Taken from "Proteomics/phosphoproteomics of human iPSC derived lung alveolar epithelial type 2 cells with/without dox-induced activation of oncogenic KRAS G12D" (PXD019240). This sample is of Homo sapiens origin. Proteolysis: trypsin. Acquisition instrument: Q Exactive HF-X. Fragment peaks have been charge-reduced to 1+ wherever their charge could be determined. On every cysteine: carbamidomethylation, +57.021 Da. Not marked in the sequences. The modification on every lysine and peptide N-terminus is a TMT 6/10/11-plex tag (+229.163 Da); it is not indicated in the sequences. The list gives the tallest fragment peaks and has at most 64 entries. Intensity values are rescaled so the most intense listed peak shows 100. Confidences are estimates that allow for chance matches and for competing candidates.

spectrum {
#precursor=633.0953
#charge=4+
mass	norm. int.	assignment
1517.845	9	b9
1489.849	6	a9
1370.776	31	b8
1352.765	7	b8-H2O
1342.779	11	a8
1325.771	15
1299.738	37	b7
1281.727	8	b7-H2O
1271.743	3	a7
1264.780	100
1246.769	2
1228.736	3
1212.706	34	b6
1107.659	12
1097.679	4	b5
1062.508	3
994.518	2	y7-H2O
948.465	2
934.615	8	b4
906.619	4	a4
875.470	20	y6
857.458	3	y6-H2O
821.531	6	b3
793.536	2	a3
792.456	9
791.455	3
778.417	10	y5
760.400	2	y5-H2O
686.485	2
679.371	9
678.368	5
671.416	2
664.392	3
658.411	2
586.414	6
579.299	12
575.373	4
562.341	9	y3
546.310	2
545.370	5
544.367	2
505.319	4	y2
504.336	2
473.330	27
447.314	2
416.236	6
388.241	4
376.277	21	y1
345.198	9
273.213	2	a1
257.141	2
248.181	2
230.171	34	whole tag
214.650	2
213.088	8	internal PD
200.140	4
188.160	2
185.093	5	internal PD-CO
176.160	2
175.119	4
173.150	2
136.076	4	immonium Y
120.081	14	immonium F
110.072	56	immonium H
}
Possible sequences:
* AKYIYDSAFHPDTGEK (0.99)
Modifications: only the fixed ones
Formula: C108[13C]12H180N23[15N]3O33
Monoisotopic mass: 2528.3520 Da
Precursor mass error: +0.0 ppm
Explained intensity: 57%
Bonds covered: 12 of 15
From protein: Sideroflexin-1 (SFXN1, Q9H9B4)
Residues: 71-86